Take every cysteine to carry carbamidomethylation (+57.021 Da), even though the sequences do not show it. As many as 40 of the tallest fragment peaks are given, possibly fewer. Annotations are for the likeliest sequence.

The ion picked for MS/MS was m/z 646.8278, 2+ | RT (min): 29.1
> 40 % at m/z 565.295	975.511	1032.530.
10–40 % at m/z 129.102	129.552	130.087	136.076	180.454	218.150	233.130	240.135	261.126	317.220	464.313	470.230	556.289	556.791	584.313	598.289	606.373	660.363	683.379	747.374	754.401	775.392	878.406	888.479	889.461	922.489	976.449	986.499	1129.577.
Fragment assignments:
* 218.150 = y_2+ +AK
* 317.220 = y_3+ +V
* 660.363 = y_6+ +QSQ
* 775.392 = y_7+ +D
* 888.479 = y_8+ +L
* 975.511 = y_9+ +S
* 1032.530 = y_10+ +G
* 1129.577 = y_11+ +P
* 565.295 = y_11++
* 261.126 = b_2+ +YP
* 976.449 = b_9+
* 129.102 = y_1-H2O+
* 130.087 = y_1-NH3+
* 556.289 = y_11-H2O++
* 556.791 = y_11-NH3++
* 233.130 = a_2+
* 136.076 = Imm-Y
Plausible peptides: {"YPGSLDQSQVAK": 0.99}
Formula: C56H89N15O20
Monoisotopic mass: 1291.6408 Da
Error: +0.2 ppm
Explained intensity: 65%
Bonds covered: 8 of 11
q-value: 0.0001
Protein: Beta-1,4 N-acetylgalactosaminyltransferase 1 (B4galnt1, Q10468)
Protein's organism: Rattus norvegicus
Neutral mass: 1291.641 Da
Stretches of unproven order: Q7-Q9, A11-K12

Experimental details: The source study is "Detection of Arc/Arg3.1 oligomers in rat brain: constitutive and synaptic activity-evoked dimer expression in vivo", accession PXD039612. Species: Rattus norvegicus. Digestion enzyme: trypsin. The instrument was Orbitrap Exploris 480, and the fragmentation method was HCD.